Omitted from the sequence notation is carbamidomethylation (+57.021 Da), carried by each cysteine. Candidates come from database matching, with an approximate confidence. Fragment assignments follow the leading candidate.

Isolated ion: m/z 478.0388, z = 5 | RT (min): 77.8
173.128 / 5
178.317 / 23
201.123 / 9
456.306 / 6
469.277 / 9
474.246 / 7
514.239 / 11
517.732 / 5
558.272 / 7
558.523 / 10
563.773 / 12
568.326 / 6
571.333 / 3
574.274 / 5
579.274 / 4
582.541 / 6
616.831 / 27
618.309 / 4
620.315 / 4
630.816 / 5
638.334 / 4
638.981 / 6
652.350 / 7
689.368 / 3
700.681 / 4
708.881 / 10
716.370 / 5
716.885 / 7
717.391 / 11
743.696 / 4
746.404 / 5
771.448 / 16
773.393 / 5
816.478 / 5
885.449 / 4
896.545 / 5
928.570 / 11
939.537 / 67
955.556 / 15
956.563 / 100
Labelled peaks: 514.239 (y9++), 563.773 (y10++ +V), 620.315 (y11++ +I), 517.732 (b9++), 574.274 (b10++ +I), 630.816 (b11++ +I), 474.246 (c4), 773.393 (c7 +LAD), 700.681 (c19+++), 743.696 (c20+++ +E)
Sequence: GVYHLADDYIIVYTAGHGHER (0.90)
Chemical formula: C108H156N30O32 | Precursor mass error: +3.1 ppm | Explained intensity: 13% | Bond coverage: 8 of 20 | Observed mass: 2385.158 Da | Residues whose order the peaks leave open: G1-H4, L5-D7, D8-Y9, Y13-H19

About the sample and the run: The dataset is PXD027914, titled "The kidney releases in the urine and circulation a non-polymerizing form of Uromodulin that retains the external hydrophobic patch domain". Protease for the digest: trypsin. Peptides were fragmented with EThcD.